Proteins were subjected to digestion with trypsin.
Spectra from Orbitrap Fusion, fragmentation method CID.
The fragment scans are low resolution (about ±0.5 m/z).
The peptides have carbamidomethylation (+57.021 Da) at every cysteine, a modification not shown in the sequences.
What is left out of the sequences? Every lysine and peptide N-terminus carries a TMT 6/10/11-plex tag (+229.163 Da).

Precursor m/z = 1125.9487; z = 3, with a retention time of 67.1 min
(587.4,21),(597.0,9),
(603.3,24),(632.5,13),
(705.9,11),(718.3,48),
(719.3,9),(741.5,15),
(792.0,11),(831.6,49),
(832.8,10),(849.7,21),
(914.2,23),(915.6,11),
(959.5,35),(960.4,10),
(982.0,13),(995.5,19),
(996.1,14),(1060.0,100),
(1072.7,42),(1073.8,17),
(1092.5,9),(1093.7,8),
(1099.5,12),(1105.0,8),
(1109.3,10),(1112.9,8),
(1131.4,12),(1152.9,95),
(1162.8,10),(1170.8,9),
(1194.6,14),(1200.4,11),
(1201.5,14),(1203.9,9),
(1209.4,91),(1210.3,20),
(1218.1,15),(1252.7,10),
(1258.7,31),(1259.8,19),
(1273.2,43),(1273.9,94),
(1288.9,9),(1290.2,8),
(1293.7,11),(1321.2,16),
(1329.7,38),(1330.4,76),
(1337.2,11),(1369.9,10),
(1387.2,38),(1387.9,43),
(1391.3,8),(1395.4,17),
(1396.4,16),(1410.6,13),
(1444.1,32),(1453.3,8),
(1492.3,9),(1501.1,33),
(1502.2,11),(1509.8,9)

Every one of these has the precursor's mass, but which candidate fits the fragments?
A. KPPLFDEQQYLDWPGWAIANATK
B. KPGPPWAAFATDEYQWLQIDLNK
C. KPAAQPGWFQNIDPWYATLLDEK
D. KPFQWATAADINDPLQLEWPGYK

The peptide is KPGPPWAAFATDEYQWLQIDLNK (B). Matched b and y fragment ions: 6 for A, 26 for B, 4 for C and 7 for D.

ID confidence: high, 99%
Peak assignments:
  587.4 b1
  597.0 b7(2+)
  603.3 y3
  632.5 b8(2+)
  705.9 b9(2+)
  718.3 y4
  719.3 y4 M+1
  741.5 b3
  792.0 b11(2+)
  831.6 y5
  832.8 y5 M+1
  849.7 b12(2+)
  914.2 b13(2+)
  959.5 y6
  960.4 y6 M+1
  995.5 b14(2+)
  1060.0 b15(2+)
  1072.7 y7
  1073.8 y7 M+1
  1092.5 y16(2+)
  1152.9 b16(2+)
  1209.4 b17(2+)
  1258.7 y8
  1259.8 y8 M+1
  1273.2 b18(2+)
  1329.7 b19(2+)
  1387.2 b20(2+)
  1395.4 y22(2+)
  1444.1 b21(2+)
  1501.1 b22(2+)